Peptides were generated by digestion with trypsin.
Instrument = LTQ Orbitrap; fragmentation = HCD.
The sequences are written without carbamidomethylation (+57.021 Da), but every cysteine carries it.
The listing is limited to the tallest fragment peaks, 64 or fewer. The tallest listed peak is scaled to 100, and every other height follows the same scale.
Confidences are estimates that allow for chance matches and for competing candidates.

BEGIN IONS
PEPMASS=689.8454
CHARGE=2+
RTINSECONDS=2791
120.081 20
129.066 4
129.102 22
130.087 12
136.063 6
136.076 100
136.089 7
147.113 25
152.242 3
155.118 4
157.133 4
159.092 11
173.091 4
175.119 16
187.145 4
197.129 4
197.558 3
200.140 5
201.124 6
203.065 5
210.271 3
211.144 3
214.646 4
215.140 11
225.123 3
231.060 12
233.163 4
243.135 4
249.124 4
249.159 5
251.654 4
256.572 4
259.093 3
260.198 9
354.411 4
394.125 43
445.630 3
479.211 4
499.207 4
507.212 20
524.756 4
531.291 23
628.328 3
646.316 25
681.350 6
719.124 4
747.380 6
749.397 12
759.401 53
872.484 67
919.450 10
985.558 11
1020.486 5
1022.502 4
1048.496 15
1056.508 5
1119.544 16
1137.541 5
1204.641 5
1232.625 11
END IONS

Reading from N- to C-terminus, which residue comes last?
That is arginine (R).

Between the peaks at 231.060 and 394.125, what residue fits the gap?
gap=163.065; residue=tyrosine (Y); residue mass=163.063

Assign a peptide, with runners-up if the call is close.
DDYIIVEGEVAR
ID confidence: near certain, 99%

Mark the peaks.
imm(Y)	136.076
y1	175.119
a2	203.065
b2	231.060
b3	394.125
a4	479.211
b4	507.212
y5	531.291
y7	759.401
y8	872.484
y9	985.558

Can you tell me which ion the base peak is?
The peak at m/z 136.076 is the ion imm(Y), which here means the immonium ion of tyrosine.